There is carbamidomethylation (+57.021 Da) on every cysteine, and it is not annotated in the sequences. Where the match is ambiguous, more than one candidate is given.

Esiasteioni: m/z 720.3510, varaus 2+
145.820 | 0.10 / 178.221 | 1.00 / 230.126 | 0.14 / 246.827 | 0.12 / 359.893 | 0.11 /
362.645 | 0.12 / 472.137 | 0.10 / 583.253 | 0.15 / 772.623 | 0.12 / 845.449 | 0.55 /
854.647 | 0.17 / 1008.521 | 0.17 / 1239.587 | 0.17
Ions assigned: 845.449 (y6), 1008.521 (y7 +Y), 1239.587 (y9 +AC)
Peptide: TVACYPEK(gg)TTR (0.90)
PTMs: a diglycine remnant of ubiquitin on K8
Molecular formula: C60H98N18O21S
Monoisotopic mass: 1438.6875 Da
Bonds covered: 3 of 10
Protein match: Sestrin-2 (SESN2, P58004)
Protein positions: 427-437
Observed mass: 1438.687 Da

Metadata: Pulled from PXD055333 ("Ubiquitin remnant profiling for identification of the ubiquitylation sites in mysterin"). Sample origin: Homo sapiens. Sample conditions: strain: HEK293T; material: cells; genotype: mysterin RZ finger mutant (H4509A) overexpression; extract: K-ε-GG ubiquitin remnant peptide enrichment. enzyme=trypsin. Which instrument and fragmentation? Orbitrap Fusion Lumos and HCD.